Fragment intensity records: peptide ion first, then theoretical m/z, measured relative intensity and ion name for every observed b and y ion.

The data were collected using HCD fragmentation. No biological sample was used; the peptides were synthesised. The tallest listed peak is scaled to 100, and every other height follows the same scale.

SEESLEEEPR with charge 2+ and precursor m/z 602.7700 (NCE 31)
Peak: 175.119, Intensity: 5 (y1)
Peak: 217.082, Intensity: 100 (b2)
Peak: 272.172, Intensity: 64 (y2)
Peak: 346.124, Intensity: 22 (b3)
Peak: 386.695, Intensity: 2 (y6++)
Peak: 401.214, Intensity: 21 (y3)
Peak: 430.211, Intensity: 1 (y7++)
Peak: 433.157, Intensity: 10 (b4)
Peak: 494.733, Intensity: 1 (y8++)
Peak: 530.257, Intensity: 48 (y4)
Peak: 546.241, Intensity: 2 (b5)
Peak: 659.299, Intensity: 99 (y5)
Peak: 675.283, Intensity: 1 (b6)
Peak: 772.384, Intensity: 49 (y6)
Peak: 859.416, Intensity: 98 (y7)
Peak: 988.458, Intensity: 92 (y8)
Peak: 1117.501, Intensity: 1 (y9)

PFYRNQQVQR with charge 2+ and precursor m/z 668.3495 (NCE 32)
Peak: 175.119, Intensity: 100 (y1)
Peak: 245.128, Intensity: 40 (b2)
Peak: 303.178, Intensity: 16 (y2)
Peak: 402.246, Intensity: 12 (y3)
Peak: 403.701, Intensity: 5 (b6++)
Peak: 408.192, Intensity: 5 (b3)
Peak: 464.757, Intensity: 9 (y7++)
Peak: 467.730, Intensity: 44 (b7++)
Peak: 517.264, Intensity: 8 (b8++)
Peak: 530.305, Intensity: 15 (y4)
Peak: 546.289, Intensity: 21 (y8++)
Peak: 564.293, Intensity: 15 (b4)
Peak: 581.294, Intensity: 10 (b9++)
Peak: 619.823, Intensity: 13 (y9++)
Peak: 658.363, Intensity: 22 (y5)
Peak: 678.336, Intensity: 11 (b5)
Peak: 772.406, Intensity: 53 (y6)
Peak: 806.394, Intensity: 21 (b6)
Peak: 934.453, Intensity: 28 (b7)
Peak: 1033.521, Intensity: 36 (b8)
Peak: 1161.580, Intensity: 53 (b9)

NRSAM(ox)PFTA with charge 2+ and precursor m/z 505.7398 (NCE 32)
Peak: 191.103, Intensity: 15 (y2)
Peak: 215.114, Intensity: 1 (b4++)
Peak: 271.151, Intensity: 2 (b2)
Peak: 288.632, Intensity: 24 (b5++)
Peak: 337.158, Intensity: 6 (b6++)
Peak: 338.171, Intensity: 1 (y3)
Peak: 358.183, Intensity: 1 (b3)
Peak: 410.692, Intensity: 2 (b7++)
Peak: 429.220, Intensity: 22 (b4)
Peak: 435.224, Intensity: 6 (y4)
Peak: 461.216, Intensity: 11 (b8++)
Peak: 576.256, Intensity: 100 (b5)
Peak: 582.259, Intensity: 1 (y5)
Peak: 673.309, Intensity: 1 (b6)
Peak: 820.377, Intensity: 13 (b7)
Peak: 921.425, Intensity: 1 (b8)

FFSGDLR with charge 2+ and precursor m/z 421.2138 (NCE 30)
Peak: 175.119, Intensity: 8 (y1)
Peak: 288.203, Intensity: 90 (y2)
Peak: 295.144, Intensity: 8 (b2)
Peak: 347.680, Intensity: 1 (y6++)
Peak: 382.176, Intensity: 1 (b3)
Peak: 403.230, Intensity: 2 (y3)
Peak: 460.251, Intensity: 8 (y4)
Peak: 547.283, Intensity: 100 (y5)
Peak: 694.352, Intensity: 30 (y6)

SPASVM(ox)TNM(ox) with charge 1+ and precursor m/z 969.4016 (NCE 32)
Peak: 166.053, Intensity: 46 (y1)
Peak: 185.092, Intensity: 27 (b2)
Peak: 256.129, Intensity: 66 (b3)
Peak: 280.096, Intensity: 99 (y2)
Peak: 343.161, Intensity: 80 (b4)
Peak: 381.144, Intensity: 50 (y3)
Peak: 442.230, Intensity: 81 (b5)
Peak: 528.179, Intensity: 100 (y4)
Peak: 589.265, Intensity: 63 (b6)
Peak: 627.248, Intensity: 19 (y5)
Peak: 690.313, Intensity: 24 (b7)
Peak: 804.356, Intensity: 19 (b8)
Peak: 882.370, Intensity: 19 (y8)

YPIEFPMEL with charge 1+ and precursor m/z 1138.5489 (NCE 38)
Peak: 261.123, Intensity: 100 (b2)
Peak: 374.207, Intensity: 32 (b3)
Peak: 392.185, Intensity: 14 (y3)
Peak: 489.238, Intensity: 38 (y4)
Peak: 503.250, Intensity: 93 (b4)
Peak: 636.306, Intensity: 8 (y5)

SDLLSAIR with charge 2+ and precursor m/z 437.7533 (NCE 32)
Peak: 175.119, Intensity: 21 (y1)
Peak: 203.066, Intensity: 22 (b2)
Peak: 280.182, Intensity: 1 (y5++)
Peak: 288.203, Intensity: 4 (y2)
Peak: 316.150, Intensity: 20 (b3)
Peak: 359.240, Intensity: 11 (y3)
Peak: 446.272, Intensity: 100 (y4)
Peak: 559.356, Intensity: 76 (y5)
Peak: 672.440, Intensity: 29 (y6)
Peak: 787.467, Intensity: 3 (y7)

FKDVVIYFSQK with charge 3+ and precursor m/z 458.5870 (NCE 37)
Peak: 147.113, Intensity: 40 (y1)
Peak: 275.171, Intensity: 22 (y2)
Peak: 276.171, Intensity: 31 (b2)
Peak: 362.203, Intensity: 100 (y3)
Peak: 391.198, Intensity: 41 (b3)
Peak: 490.266, Intensity: 53 (b4)
Peak: 509.272, Intensity: 86 (y4)
Peak: 589.334, Intensity: 44 (b5)
Peak: 672.335, Intensity: 73 (y5)
Peak: 702.419, Intensity: 8 (b6)
Peak: 785.419, Intensity: 16 (y6)

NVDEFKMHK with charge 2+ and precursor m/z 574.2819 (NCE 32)
Peak: 147.113, Intensity: 66 (y1)
Peak: 214.119, Intensity: 45 (b2)
Peak: 284.172, Intensity: 24 (y2)
Peak: 329.146, Intensity: 13 (b3)
Peak: 415.212, Intensity: 24 (y3)
Peak: 458.188, Intensity: 7 (b4)
Peak: 467.726, Intensity: 25 (y7++)
Peak: 517.260, Intensity: 13 (y8++)
Peak: 543.307, Intensity: 12 (y4)
Peak: 690.376, Intensity: 31 (y5)
Peak: 819.418, Intensity: 24 (y6)
Peak: 864.392, Intensity: 5 (b7)
Peak: 934.445, Intensity: 100 (y7)
Peak: 1001.451, Intensity: 8 (b8)
Peak: 1033.514, Intensity: 5 (y8)